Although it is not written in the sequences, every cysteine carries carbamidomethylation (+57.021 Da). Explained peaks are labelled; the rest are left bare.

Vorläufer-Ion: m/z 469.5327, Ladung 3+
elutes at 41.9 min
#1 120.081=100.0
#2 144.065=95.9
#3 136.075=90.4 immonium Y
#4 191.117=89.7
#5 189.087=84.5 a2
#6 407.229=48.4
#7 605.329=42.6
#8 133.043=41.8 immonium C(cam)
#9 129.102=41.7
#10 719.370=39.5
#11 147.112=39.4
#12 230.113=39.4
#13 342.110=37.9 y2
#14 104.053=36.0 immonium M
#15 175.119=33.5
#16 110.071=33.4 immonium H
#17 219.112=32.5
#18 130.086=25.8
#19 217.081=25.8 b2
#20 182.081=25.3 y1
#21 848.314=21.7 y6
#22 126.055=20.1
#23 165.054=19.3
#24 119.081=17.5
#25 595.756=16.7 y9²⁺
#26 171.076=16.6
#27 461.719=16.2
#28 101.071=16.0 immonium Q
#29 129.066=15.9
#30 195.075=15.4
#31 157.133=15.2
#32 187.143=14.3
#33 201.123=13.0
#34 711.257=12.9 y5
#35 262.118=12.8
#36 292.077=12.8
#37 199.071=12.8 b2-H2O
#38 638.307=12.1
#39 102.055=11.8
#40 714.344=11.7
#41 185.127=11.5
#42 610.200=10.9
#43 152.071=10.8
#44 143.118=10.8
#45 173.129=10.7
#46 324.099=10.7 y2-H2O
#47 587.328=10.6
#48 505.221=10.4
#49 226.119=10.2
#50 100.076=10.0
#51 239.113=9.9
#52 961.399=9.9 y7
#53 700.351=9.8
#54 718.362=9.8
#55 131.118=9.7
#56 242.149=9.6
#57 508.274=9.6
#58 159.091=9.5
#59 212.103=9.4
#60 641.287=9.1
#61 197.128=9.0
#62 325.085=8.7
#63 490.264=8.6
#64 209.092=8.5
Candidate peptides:
  DTTQIHTHMCY: 0.98
Mods: only the fixed ones
Formula: C58H87N17O20S2
Calculated monoisotopic mass: 1405.5755 Da
Error: +0.6 ppm
Share of listed intensity explained: 31%
Backbone bonds with an ion: 6 of 10
Specificity: one end was not made by the enzyme
Residues the ladder does not order: D1-T2, T3-Q4, T7-M9

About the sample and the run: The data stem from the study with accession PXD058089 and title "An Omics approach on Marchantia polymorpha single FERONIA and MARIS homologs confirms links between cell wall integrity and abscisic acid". The sample derives from Marchantia polymorpha. Recorded for this sample: run type: fraction series; material: thallus with rhizoids; pooled conditions: Tak-1, Tak-2, Mpfer-1, Mpmri-1; extract: strong cation exchange fractionation; fraction: SCX fraction 7. The peptides come from proteins digested with trypsin. Run on Q Exactive Plus, fragmented with HCD.